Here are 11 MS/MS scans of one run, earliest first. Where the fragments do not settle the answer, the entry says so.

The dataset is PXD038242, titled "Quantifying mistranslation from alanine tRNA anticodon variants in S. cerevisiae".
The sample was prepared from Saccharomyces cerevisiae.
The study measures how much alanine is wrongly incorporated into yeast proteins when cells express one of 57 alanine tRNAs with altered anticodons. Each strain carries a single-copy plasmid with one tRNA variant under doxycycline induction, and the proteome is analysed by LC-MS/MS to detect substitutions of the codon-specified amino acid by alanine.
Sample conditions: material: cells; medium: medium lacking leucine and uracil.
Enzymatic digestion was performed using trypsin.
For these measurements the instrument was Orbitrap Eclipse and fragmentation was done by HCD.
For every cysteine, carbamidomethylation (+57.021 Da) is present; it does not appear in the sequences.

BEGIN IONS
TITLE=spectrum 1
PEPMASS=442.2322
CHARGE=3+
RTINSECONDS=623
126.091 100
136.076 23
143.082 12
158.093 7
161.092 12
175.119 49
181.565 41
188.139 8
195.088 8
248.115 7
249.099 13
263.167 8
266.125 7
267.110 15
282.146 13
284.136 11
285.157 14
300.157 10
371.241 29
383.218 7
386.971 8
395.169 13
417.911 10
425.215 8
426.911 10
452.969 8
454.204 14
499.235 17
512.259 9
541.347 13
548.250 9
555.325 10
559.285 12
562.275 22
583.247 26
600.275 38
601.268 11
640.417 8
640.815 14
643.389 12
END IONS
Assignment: LRK[Acetyl]DEGAEAHR isolated at M+1, possible, 60%; alternatively none of these, possible, 40%
Precursor neutral mass: 1323.675 Da (M+1 peak)
What each peak is: [(126.091, "immonium K(ac)-NH3"), (158.093, "y1-NH3"), (175.119, "y1"), (248.115, "y4-NH3++"), (383.218, "y3"), (512.259, "y4"), (555.325, "b4")]

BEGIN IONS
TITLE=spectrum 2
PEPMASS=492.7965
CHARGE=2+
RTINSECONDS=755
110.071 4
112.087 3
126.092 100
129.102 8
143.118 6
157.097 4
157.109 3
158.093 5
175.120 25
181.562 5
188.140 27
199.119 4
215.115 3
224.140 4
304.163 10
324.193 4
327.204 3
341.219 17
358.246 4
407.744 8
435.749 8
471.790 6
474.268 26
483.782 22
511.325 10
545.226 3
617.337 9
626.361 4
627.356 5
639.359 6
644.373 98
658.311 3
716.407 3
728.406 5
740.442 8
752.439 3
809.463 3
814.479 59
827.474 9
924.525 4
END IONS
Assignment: RSPK[Acetyl]QIGR isolated at M+1, confident, 99%
Matched intensity: 37%
Source protein: Transcriptional modulator WTM1 (WTM1, Q12363)
Position in protein: 396-403
Precursor neutral mass: 983.578 Da (M+1 peak)
Residues whose order the peaks leave open: P3-Q5
What each peak is: [(112.087, "immonium R-NH3"), (126.092, "immonium K(ac)-NH3"), (143.118, "immonium K(ac)"), (157.109, "y1-H2O"), (158.093, "y1-NH3"), (175.120, "y1"), (215.115, "y2-NH3"), (483.782, "precursor-NH3++"), (626.361, "y5-NH3"), (639.359, "b5"), (740.442, "y6"), (752.439, "b6"), (809.463, "b7"), (827.474, "y7")]

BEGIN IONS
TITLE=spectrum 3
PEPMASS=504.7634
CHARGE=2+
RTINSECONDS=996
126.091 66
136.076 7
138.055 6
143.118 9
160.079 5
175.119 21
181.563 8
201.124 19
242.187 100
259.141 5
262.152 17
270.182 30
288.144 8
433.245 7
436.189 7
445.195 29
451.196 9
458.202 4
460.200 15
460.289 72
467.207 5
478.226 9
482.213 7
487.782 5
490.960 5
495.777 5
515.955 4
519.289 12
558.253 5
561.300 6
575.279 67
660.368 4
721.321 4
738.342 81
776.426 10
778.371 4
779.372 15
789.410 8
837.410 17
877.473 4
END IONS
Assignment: K[Acetyl]VYPSESR isolated at M+1, probable, 90%
Matched intensity: 62%
Source protein: DNA-directed RNA polymerase I subunit RPA135 (RPA135, P22138)
Position in protein: 120-127
Precursor neutral mass: 1007.512 Da (M+1 peak)
Residues whose order the peaks leave open: S5-E6
What each peak is: [(126.091, "immonium K(ac)-NH3"), (136.076, "immonium Y"), (143.118, "a1"), (175.119, "y1"), (242.187, "a2"), (262.152, "y2"), (270.182, "b2"), (288.144, "y5++"), (433.245, "b3"), (478.226, "y4"), (558.253, "y5-NH3"), (575.279, "y5"), (721.321, "y6-NH3"), (738.342, "y6"), (837.410, "y7")]

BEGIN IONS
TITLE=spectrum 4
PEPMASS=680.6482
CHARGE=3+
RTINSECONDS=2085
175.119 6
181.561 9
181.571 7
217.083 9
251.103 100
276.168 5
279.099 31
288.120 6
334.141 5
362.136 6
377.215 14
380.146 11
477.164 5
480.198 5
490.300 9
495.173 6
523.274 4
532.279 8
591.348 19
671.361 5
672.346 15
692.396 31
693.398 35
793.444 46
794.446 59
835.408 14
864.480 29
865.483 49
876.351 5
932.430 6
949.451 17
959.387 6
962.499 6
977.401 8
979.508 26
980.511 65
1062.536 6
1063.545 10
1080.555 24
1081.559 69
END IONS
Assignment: TCFHCK[Acetyl]TLNYARPQSN isolated at M+1, probable, 90%
Matched intensity: 11%
Source protein: 3-hydroxyanthranilate 3,4-dioxygenase (BNA1, P47096)
Position in protein: 162-177
Precursor neutral mass: 2038.923 Da (M+1 peak)
Residues whose order the peaks leave open: T1-K6, A11-N16
What each peak is: [(480.198, "b7-H2O++"), (672.346, "y6"), (835.408, "y7"), (876.351, "b6"), (932.430, "y8-NH3"), (949.451, "y8"), (959.387, "b7-H2O"), (977.401, "b7"), (1062.536, "y9"), (1063.545, "y9 M+1")]

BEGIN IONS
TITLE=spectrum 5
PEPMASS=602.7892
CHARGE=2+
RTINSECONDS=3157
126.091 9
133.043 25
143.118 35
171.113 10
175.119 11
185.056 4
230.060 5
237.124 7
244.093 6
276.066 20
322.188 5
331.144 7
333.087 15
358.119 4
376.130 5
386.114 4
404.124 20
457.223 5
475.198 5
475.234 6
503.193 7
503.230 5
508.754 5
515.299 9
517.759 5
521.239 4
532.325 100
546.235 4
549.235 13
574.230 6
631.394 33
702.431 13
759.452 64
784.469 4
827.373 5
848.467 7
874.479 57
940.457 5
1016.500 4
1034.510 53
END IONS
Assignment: TYLATSDMFR, likely, 70%; alternatively none of these, unlikely, 30%
Precursor neutral mass: 1203.564 Da
What each peak is: [(175.119, "y1"), (237.124, "a2"), (322.188, "y2"), (827.373, "y7"), (940.457, "y8")]

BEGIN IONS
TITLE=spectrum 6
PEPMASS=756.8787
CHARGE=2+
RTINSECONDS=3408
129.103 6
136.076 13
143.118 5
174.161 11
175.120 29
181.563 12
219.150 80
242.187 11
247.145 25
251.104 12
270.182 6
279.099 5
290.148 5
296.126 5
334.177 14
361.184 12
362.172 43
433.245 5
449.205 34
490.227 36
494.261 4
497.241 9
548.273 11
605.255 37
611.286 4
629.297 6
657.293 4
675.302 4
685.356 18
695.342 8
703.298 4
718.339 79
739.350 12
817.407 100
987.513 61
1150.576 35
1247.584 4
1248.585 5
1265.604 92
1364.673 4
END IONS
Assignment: FVDYK[Acetyl]VLDEADR isolated at M+1, confident, 99%
Matched intensity: 89%
Source protein: ATP-dependent RNA helicase MSS116, mitochondrial (MSS116, P15424)
Position in protein: 260-271
Precursor neutral mass: 1511.743 Da (M+1 peak)
Residues whose order the peaks leave open: none
What each peak is: [(136.076, "immonium Y"), (143.118, "immonium K(ac)"), (175.120, "y1"), (219.150, "a2"), (242.187, "int(K[Acetyl]V-CO)"), (247.145, "b2"), (251.104, "int(DY-CO)"), (270.182, "int(K[Acetyl]V)"), (279.099, "int(DY)"), (290.148, "y2"), (334.177, "a3"), (361.184, "y3"), (362.172, "b3"), (433.245, "int(YK[Acetyl]V)"), (449.205, "int(DYK[Acetyl])"), (490.227, "y4"), (494.261, "y8++"), (548.273, "int(VDYK[Acetyl])"), (605.255, "y5"), (695.342, "b5"), (718.339, "y6"), (817.407, "y7"), (987.513, "y8"), (1150.576, "y9"), (1247.584, "y10-H2O"), (1248.585, "y10-NH3"), (1265.604, "y10"), (1364.673, "y11")]

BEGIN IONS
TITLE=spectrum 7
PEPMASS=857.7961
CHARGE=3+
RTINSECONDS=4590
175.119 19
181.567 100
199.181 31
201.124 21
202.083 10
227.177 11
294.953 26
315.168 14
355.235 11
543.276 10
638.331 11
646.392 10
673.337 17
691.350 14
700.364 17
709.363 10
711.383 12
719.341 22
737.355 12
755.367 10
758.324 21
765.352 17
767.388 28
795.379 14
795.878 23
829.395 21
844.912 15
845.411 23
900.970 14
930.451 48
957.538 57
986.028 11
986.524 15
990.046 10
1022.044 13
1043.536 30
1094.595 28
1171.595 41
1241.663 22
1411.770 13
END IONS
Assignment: LLGSASAGIM[Oxidation]EIAVFHPVDTISK[Acetyl]R isolated at M+1, probable, 90%
Matched intensity: 27%
Source protein: Mitochondrial GTP/GDP carrier protein 1 (GGC1, P38988)
Position in protein: 14-37
Precursor neutral mass: 2570.366 Da (M+1 peak)
Residues whose order the peaks leave open: G3-A7, G8-I9, M10-I12, A13-V14, P17-D19, T20-K23
What each peak is: [(175.119, "y1"), (199.181, "a2"), (227.177, "b2"), (646.392, "y5"), (900.970, "y15++"), (957.538, "y8"), (986.028, "y17++"), (986.524, "y17++ M+1"), (1094.595, "y9"), (1241.663, "y10"), (1411.770, "y12")]

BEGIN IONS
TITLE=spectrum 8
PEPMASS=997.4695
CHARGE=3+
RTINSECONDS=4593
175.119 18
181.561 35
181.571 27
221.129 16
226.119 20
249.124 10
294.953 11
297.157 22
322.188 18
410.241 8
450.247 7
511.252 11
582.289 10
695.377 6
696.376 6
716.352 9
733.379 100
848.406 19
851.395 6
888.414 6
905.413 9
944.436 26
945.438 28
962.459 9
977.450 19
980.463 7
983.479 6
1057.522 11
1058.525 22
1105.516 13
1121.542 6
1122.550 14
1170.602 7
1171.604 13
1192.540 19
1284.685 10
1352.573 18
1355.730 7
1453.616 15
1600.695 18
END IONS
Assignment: TFTSTK[Acetyl]NSAPQAIFTCSQEDPWQFR isolated at M+1, confident, 99%
Matched intensity: 57%
Source protein: Serine/threonine-protein kinase PSK1 (PSK1, P31374)
Position in protein: 451-475
Precursor neutral mass: 2989.387 Da (M+1 peak)
Residues whose order the peaks leave open: T1-F2, T3-A9, P10-I13, P21-W22
What each peak is: [(175.119, "y1"), (221.129, "a2"), (226.119, "int(PQ)"), (249.124, "b2"), (297.157, "int(APQ)"), (322.188, "y2"), (410.241, "int(PQAI)"), (450.247, "y3"), (716.352, "y5-NH3"), (733.379, "y5"), (848.406, "y6"), (962.459, "b9-H2O"), (977.450, "y7"), (980.463, "b9"), (1105.516, "y8"), (1192.540, "y9"), (1352.573, "y10"), (1453.616, "y11"), (1600.695, "y12")]

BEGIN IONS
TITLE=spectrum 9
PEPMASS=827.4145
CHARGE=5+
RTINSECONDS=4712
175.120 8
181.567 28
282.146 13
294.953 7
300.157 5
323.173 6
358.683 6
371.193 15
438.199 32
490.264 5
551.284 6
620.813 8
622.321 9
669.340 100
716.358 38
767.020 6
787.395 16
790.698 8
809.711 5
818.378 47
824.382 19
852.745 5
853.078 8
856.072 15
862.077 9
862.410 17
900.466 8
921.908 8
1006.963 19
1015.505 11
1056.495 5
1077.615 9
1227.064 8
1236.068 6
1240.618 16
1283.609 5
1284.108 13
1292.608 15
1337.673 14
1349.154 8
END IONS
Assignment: N[Deamidated]GELVMHVVSEHVENAGVHSGDATLIVPPQDLAPETVDR, possible, 50%; alternatively NGELVMHVVSEHVEN[Deamidated]AGVHSGDATLIVPPQDLAPETVDR, unlikely, 15%; alternatively none of these, unlikely, 35%
The peaks do not settle the modification site.
Precursor neutral mass: 4132.036 Da
What each peak is (best match): [(175.120, "y1"), (282.146, "int(GEL-H2O)"), (300.157, "int(GEL)"), (323.173, "int(PPQ)"), (358.683, "y6++"), (438.199, "int(PPQD)"), (490.264, "y4"), (551.284, "int(PPQDL)"), (620.813, "y11++"), (622.321, "int(PPQDLA)"), (669.340, "y12++"), (716.358, "y6"), (767.020, "b22+++"), (787.395, "y7"), (790.698, "b23+++"), (824.382, "b24+++"), (862.077, "b25+++"), (862.410, "b25+++ M+1"), (1015.505, "y9"), (1227.064, "b24-H2O++"), (1236.068, "b24++"), (1240.618, "y11"), (1283.609, "b25-H2O++"), (1284.108, "b25-NH3++"), (1292.608, "b25++"), (1337.673, "y12"), (1349.154, "b26++")]

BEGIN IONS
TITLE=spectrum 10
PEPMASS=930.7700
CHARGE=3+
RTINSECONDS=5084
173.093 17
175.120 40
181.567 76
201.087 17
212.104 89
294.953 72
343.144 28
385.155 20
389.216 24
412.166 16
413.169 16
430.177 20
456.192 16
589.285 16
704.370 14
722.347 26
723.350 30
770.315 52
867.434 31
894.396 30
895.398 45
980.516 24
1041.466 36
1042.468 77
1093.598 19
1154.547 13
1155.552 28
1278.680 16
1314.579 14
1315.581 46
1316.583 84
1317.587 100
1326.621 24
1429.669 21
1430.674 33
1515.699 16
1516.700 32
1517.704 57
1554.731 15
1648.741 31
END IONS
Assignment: AEASFWTAEEIDLSK[Acetyl]DIHDWNNR isolated at M+1, possible, 60%; alternatively none of these, possible, 40%
Precursor neutral mass: 2789.288 Da (M+1 peak)
What each peak is: [(173.093, "a2"), (175.120, "y1"), (201.087, "b2"), (589.285, "y4"), (1326.621, "y10"), (1554.731, "y12")]

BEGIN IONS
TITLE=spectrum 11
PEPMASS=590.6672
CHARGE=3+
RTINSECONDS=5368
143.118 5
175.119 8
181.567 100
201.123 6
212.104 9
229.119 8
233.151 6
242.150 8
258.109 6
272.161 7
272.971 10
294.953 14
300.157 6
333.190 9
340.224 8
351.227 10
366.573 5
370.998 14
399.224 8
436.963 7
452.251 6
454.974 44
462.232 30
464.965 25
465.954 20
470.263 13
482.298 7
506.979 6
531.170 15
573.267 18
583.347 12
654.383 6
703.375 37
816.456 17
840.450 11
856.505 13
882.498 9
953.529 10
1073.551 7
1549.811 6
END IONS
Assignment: IDLAK[Acetyl]LDAALLQEASR isolated at M+1, confident, 99%
Matched intensity: 38%
Source protein: Dolichyl-diphosphooligosaccharide--protein glycosyltransferase subunit SWP1 (SWP1, Q02795)
Position in protein: 113-128
Precursor neutral mass: 1768.980 Da (M+1 peak)
Residues whose order the peaks leave open: I1-D2, L3-K5, D7-A8, L11-Q12, A14-S15
What each peak is: [(143.118, "immonium K(ac)"), (175.119, "y1"), (201.123, "a2"), (229.119, "b2"), (258.109, "int(DAA)"), (300.157, "int(DLA)"), (333.190, "y3"), (399.224, "int(K[Acetyl]LD)"), (462.232, "y4"), (470.263, "int(DLAK[Acetyl])"), (573.267, "y5-NH3"), (583.347, "b5"), (654.383, "b12++"), (703.375, "y6"), (816.456, "y7"), (882.498, "b8"), (953.529, "b9"), (1073.551, "y10")]